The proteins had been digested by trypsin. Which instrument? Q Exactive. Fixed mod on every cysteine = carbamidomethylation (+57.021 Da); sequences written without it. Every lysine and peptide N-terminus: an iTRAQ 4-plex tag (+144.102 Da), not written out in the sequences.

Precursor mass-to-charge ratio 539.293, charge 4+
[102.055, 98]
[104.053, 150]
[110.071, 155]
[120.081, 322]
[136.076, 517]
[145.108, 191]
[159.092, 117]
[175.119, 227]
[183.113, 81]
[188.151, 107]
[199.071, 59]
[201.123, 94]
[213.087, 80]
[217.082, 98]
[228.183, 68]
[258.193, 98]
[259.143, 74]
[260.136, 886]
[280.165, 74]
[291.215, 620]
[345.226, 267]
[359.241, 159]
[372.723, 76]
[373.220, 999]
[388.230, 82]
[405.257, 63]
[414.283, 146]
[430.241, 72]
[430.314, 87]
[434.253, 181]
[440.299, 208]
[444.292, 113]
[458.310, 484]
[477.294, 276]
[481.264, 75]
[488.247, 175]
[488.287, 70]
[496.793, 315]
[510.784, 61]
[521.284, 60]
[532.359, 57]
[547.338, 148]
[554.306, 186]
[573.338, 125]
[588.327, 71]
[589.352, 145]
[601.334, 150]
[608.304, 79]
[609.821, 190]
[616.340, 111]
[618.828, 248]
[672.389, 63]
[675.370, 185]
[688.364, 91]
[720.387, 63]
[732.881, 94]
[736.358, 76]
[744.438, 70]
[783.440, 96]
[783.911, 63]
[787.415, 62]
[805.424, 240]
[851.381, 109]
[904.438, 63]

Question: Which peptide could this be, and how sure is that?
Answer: LTVMTDLEDKNEWK (near certain, 99%)

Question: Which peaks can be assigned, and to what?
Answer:
102.055: immonium E
104.053: immonium M
145.108: intact tag
159.092: immonium W
258.193: b1+
291.215: y1+
359.241: b2+
430.314: a3+
440.299: b3-H2O+
458.310: b3+
477.294: y2+
496.793: y5++
554.306: y6++
588.327: y3-H2O+
589.352: b4+
609.821: y7-H2O++
618.828: y7++
672.389: b5-H2O+
675.370: y8++
720.387: y4+
732.881: y9++
787.415: b6-H2O+
805.424: b6+